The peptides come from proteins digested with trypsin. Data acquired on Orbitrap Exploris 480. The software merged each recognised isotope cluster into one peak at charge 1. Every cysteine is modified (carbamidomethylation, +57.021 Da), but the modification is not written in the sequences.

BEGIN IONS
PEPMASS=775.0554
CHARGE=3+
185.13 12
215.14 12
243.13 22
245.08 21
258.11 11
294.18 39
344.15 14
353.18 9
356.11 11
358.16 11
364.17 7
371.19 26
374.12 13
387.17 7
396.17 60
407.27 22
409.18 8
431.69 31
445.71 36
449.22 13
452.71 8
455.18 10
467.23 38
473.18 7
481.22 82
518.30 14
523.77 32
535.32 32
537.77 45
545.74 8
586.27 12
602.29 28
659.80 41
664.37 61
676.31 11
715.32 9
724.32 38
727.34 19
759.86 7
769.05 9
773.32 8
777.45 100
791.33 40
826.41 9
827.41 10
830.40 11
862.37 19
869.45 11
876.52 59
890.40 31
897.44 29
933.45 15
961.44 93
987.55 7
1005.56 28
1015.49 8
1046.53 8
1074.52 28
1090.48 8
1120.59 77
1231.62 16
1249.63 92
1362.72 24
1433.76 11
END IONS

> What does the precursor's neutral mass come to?
2322.144 Da [(m/z − 1.00728) × 3].

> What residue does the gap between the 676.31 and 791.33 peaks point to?
The two peaks differ by 115.02; this matches aspartate (D), residue mass 115.03.

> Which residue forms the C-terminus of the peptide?
K, that is, lysine.

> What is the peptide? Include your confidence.
- KREM(ox)DDVAIEDEVLEQLFK (high, 99%)

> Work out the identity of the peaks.
294.18  y2
407.27  y3
535.32  y4
664.37  y5
777.45  y6
876.52  y7
1005.56  y8
1120.59  y9
1249.63  y10
1362.72  y11
1433.76  y12
676.31  b5
791.33  b6
396.17  b6²⁺
890.40  b7
445.71  b7²⁺
961.44  b8
481.22  b8²⁺
1074.52  b9
537.77  b9²⁺
602.29  b10²⁺
659.80  b11²⁺
724.32  b12²⁺
830.40  b14²⁺
1015.49  b17²⁺
518.30  y4-NH3
987.55  y8-H2O
1231.62  y10-H2O
727.34  b6-CH4SO
773.32  b6-H2O
387.17  b6-H2O²⁺
826.41  b7-CH4SO
897.44  b8-CH4SO
715.32  b12-H2O²⁺
933.45  a8
1046.53  a9
769.05  precursor-H2O³⁺
185.13  internal-AI
215.14  internal-IE-CO
243.13  internal-IE
245.08  internal-ED
258.11  internal-EQ
344.15  internal-DEV
353.18  internal-LEQ-H2O
356.11  internal-EDE-H2O
358.16  internal-IED
371.19  internal-LEQ
374.12  internal-EDE
473.18  internal-EDEV
827.41  b7-CH4SO M+1

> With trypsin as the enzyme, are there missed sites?
It contains 2, located after K1 and R2.

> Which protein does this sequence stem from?
Nibrin (NBN, O60934), residues 550 to 568.

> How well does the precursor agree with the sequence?
Against the calculated m/z of 775.0544, the error is +1.3 ppm.